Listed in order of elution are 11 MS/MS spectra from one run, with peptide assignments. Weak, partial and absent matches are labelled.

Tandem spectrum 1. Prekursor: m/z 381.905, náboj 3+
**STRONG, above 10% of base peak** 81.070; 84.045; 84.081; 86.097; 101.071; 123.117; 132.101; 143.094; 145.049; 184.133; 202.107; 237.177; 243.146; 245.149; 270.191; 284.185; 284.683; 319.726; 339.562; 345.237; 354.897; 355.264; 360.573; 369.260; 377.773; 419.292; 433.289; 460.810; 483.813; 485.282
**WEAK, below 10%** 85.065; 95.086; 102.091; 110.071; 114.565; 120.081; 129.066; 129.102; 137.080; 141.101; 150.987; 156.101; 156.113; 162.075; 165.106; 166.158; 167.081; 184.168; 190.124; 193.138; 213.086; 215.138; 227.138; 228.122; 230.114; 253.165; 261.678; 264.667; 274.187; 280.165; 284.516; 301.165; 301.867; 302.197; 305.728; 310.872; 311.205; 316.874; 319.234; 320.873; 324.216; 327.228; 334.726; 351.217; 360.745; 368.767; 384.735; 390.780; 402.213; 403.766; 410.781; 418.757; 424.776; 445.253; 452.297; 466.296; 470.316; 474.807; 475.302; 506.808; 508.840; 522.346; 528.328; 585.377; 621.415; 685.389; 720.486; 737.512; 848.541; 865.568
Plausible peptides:
  IRIRVVQM(ox)L 0.99
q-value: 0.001 | Source protein: DNA-dependent protein kinase catalytic subunit (PRKDC, P78527) | Residues whose order the peaks leave open: I1-R2, I3-V5
Fragment matches:
b(7)++ 433.289
L/I immonium 86.097
Q-NH3 immonium 84.045
b(6)++ 369.260
b(2) 270.191
p-CH4SO+++ 360.573
Q immonium 101.071
b(5)++ 319.726
y(1) 132.101
b(7)-NH3++ 424.776
y(2)-CH4SO 215.138
b(6)-NH3 720.486
b(8)++ 506.808
b(2)-NH3 253.165
b(5)-NH3 621.415
b(6) 737.512
b(7) 865.568
b(4)-NH3++ 261.678
b(6)-NH3++ 360.745
b(7)-NH3 848.541
b(4)-NH3 522.346

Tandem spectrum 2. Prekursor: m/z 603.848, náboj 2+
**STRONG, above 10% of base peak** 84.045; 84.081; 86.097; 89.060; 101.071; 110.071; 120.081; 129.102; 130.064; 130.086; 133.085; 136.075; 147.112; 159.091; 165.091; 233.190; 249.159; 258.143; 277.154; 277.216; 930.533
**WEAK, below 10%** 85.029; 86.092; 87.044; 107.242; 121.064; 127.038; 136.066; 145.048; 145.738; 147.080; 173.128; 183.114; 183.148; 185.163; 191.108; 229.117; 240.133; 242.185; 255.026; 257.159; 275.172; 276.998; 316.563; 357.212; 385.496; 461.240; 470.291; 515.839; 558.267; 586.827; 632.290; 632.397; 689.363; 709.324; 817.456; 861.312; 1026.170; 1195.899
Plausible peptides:
  YLLKDLWQK 0.99
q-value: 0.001 | Source protein: Fibrinogen beta chain (FGB, P02675) | Residues whose order the peaks leave open: Y1-L2, D5-W7
Fragment matches:
Y immonium 136.075
L/I immonium 86.097
y(1)-H2O 129.102
a(2) 249.159
K-NH3 immonium 84.081
b(2) 277.154
W immonium 159.091
y(1) 147.112
y(7) 930.533
y(1)-NH3 130.086
y(2)-NH3 258.143
Q-NH3 immonium 84.045
Q immonium 101.071
y(5) 689.363
int. DL 229.117
y(6) 817.456
y(2)-H2O 257.159
int. LK 242.185
y(2) 275.172
int. LKD 357.212

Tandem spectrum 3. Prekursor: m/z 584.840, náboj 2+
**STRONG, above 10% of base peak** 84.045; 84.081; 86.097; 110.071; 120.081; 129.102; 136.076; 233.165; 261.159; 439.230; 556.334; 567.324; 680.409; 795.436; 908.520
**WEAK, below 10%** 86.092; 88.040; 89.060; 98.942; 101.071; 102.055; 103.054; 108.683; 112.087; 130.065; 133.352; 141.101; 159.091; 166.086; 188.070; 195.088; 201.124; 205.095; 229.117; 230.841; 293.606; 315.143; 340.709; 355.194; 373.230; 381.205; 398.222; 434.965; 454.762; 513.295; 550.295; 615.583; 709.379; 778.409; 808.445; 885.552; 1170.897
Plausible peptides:
  FLIDLKTRY 0.99
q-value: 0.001 | Source protein: Cyclin-H (CCNH, P51946) | Residues whose order the peaks leave open: F1-L2, T7-Y9
Fragment matches:
F immonium 120.081
L/I immonium 86.097
a(2) 233.165
y(7) 908.520
y(6) 795.436
b(2) 261.159
K-NH3 immonium 84.081
y(5) 680.409
Y immonium 136.076
y(3) 439.230
y(4) 567.324
int. ID 229.117
y(6)-NH3 778.409
y(5)++ 340.709
y(6)++ 398.222
int. ID-CO 201.124
R-NH3 immonium 112.087
y(7)++ 454.762
D immonium 88.040
y(4)-NH3 550.295

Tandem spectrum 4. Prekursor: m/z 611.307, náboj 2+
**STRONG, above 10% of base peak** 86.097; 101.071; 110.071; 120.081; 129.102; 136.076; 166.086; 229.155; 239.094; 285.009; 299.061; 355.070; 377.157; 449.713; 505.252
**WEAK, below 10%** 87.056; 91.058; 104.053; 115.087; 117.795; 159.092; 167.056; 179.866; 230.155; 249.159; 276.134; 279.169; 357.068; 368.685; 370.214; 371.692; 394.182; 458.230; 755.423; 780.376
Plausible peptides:
  (pyro)-QQHKFQYIF 0.80
  none of these 0.20
Fragment matches:
L/I immonium 86.097
F immonium 120.081
Y immonium 136.076
H immonium 110.071
Q immonium 101.071
y(1) 166.086
b(3) 377.157
b(4) 505.252
int. FQ 276.134
b(6) 780.376
y(2) 279.169

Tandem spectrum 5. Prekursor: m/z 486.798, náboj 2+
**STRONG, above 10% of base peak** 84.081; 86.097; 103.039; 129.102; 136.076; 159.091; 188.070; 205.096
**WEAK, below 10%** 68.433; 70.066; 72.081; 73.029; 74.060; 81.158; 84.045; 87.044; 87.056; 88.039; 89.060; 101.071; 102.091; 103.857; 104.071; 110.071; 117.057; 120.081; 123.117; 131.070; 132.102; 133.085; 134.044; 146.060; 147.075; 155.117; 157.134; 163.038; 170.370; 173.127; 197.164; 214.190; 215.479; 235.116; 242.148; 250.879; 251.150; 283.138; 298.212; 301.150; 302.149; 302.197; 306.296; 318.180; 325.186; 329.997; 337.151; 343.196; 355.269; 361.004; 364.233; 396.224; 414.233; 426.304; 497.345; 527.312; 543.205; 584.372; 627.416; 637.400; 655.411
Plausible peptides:
  KILAASALW 0.99
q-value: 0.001 | Source protein: Triggering receptor expressed on myeloid cells 2 (TREM2, Q9NZC2) | Residues whose order the peaks leave open: K1-L3
Fragment matches:
L/I immonium 86.097
K-NH3 immonium 84.081
y(1) 205.096
W immonium 159.091
b(7) 655.411
int. AASA 301.150
y(2) 318.180
a(7) 627.416
b(6) 584.372
b(7)-H2O 637.400
b(5) 497.345
a(2) 214.190
b(3) 355.269
int. ILA 298.212
b(4) 426.304
int. LAAS 343.196

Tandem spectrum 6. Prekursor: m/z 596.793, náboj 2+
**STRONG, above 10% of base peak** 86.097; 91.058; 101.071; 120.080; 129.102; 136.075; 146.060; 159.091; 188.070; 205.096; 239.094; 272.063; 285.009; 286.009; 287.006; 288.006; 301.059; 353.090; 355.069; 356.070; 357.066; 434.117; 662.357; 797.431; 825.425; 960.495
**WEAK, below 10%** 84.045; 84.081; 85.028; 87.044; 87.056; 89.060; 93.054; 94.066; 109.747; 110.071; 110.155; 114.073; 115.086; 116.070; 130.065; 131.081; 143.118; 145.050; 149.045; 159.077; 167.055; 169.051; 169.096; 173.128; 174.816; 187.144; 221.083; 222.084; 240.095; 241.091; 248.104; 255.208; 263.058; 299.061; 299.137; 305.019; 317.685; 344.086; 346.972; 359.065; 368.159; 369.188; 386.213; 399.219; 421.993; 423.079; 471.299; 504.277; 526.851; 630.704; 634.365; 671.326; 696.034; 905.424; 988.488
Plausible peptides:
  SAARLYYYW 0.99
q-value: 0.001 | Residues whose order the peaks leave open: S1-A2, A3-R4, L5-Y6
Fragment matches:
Y immonium 136.075
y(1) 205.096
L/I immonium 86.097
a(7) 797.431
a(8) 960.495
b(7) 825.425
W immonium 159.091
b(6) 662.357
a(2) 131.081
b(4) 386.213
a(6) 634.365
y(2) 368.159
b(2) 159.077
b(8) 988.488
b(4)-NH3 369.188

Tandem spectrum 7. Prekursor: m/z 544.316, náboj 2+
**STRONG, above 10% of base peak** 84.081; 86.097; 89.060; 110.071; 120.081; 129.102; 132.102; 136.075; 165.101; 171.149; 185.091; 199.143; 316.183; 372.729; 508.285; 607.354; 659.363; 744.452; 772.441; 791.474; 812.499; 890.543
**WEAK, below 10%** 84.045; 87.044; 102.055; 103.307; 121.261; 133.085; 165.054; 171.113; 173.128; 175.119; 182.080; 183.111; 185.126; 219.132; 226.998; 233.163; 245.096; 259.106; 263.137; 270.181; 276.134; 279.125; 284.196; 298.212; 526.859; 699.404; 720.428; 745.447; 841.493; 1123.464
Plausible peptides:
  FQIRNLPSL 0.99
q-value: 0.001 | Source protein: RNA ligase 1 (RLIG1, Q8N999) | Residues whose order the peaks leave open: F1-Q2, R4-N5
Fragment matches:
L/I immonium 86.097
F immonium 120.081
a(6) 744.452
b(6) 772.441
b(5) 659.363
y(7) 812.499
y(1) 132.102
y(3) 316.183
b(2) 276.134
y(2) 219.132
Q-NH3 immonium 84.045
y(6) 699.404
b(2)-NH3 259.106

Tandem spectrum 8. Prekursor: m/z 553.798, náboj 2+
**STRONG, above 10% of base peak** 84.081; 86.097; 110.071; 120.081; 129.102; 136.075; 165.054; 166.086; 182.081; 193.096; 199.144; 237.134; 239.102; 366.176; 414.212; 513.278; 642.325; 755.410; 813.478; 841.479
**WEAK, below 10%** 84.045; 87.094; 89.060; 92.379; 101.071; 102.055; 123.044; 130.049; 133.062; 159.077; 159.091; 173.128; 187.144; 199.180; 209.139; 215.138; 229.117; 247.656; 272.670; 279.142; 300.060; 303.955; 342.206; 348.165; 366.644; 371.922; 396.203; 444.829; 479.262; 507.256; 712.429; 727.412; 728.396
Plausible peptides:
  YIHVELIGY 0.99
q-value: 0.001 | Source protein: E3 ubiquitin-protein ligase HERC2 (HERC2, O95714) | Residues whose order the peaks leave open: Y1-H3
Fragment matches:
L/I immonium 86.097
y(1) 182.081
Y immonium 136.075
y(2) 239.102
H immonium 110.071
b(3) 414.212
b(5) 642.325
b(6) 755.410
int. HV 237.134
b(4) 513.278
int. HVE 366.176
E-H2O immonium 84.045
int. HVE-H2O 348.165
int. IHVE 479.262
E immonium 102.055
a(6) 727.412
int. HV-CO 209.139
int. VE 229.117
b(3)-H2O 396.203

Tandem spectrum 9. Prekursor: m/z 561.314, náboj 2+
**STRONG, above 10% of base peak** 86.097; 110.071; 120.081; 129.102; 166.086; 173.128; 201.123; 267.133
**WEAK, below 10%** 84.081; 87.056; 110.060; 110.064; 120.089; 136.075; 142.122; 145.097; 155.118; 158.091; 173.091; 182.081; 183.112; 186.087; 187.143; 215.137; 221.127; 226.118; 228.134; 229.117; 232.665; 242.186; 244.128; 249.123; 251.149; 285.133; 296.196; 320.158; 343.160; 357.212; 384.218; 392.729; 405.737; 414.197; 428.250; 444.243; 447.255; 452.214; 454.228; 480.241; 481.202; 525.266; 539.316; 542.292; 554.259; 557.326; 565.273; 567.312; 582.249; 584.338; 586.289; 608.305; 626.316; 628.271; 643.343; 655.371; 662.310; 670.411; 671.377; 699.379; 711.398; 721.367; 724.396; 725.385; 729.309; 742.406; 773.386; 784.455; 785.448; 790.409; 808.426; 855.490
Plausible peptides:
  ISIKDLNATF 0.99
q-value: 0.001 | Source protein: Arf-GAP with dual PH domain-containing protein 2 (ADAP2, Q9NPF8) | Residues whose order the peaks leave open: I1-S2, K4-D5
Fragment matches:
L/I immonium 86.097
F immonium 120.081
y(1) 166.086
y(2) 267.133
a(2) 173.128
b(2) 201.123
K-NH3 immonium 84.081
b(5) 557.326
int. DLNA 414.197
b(7) 784.455
N immonium 87.056
b(6) 670.411
int. DLN 343.160
y(2)-H2O 249.123
int. AT 173.091
b(3)-H2O 296.196
b(8) 855.490
int. AT-CO 145.097
int. IKD 357.212
b(5)-H2O 539.316
int. DL 229.117
int. IK 242.186
int. KD 244.128
int. SIKD 444.243
int. NA 186.087
int. NA-CO 158.091
y(7) 808.426
b(2)-H2O 183.112
y(3)-H2O 320.158
b(8)++ 428.250
y(6)-H2O 662.310
y(7)-H2O 790.409
int. LN 228.134
b(7)++ 392.729
y(4) 452.214
b(7)-NH3++ 384.218

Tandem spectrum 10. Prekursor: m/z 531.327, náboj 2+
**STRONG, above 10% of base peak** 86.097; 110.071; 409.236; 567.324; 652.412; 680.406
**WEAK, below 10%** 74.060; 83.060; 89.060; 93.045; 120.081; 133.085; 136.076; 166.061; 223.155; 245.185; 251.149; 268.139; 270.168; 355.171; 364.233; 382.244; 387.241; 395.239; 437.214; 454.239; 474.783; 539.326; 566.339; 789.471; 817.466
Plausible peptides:
  (pyro)-QRSVILHLL 0.99
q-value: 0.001 | Source protein: Oxysterol-binding protein-related protein 11 (OSBPL11, Q9BXB4) | Residues whose order the peaks leave open: Q1-R2
Fragment matches:
H immonium 110.071
b(6) 680.406
L/I immonium 86.097
b(5) 567.324
a(6) 652.412
b(7)++ 409.236
b(7) 817.466
int. LH 251.149
int. LH-CO 223.155
y(2) 245.185
a(5) 539.326
a(7) 789.471
b(2) 268.139
y(3) 382.244
b(4) 454.239
y(3)-H2O 364.233
b(3) 355.171
b(4)-NH3 437.214

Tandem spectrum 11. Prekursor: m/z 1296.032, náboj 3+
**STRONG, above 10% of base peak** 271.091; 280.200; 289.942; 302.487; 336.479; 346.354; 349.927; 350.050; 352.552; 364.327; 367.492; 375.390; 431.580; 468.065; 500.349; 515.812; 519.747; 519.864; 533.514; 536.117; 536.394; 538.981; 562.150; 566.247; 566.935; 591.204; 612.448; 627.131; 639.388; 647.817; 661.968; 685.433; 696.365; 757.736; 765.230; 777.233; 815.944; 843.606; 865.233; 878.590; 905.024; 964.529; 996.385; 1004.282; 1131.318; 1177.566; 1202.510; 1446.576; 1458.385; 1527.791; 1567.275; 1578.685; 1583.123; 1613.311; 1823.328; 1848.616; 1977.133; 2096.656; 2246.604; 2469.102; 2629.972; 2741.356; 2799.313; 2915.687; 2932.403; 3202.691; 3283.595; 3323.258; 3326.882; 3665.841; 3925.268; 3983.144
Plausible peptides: no confident match

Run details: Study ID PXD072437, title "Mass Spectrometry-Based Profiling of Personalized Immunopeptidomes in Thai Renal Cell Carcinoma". Sample species: Homo sapiens. Conditions of this sample: material: kidney tumour tissue; clinical group: renal cell carcinoma; extract: HLA class I immunopeptides (W6/32 immunoprecipitation); fraction: 6. Enzyme field: none; sample not digested. MS used: Q Exactive HF.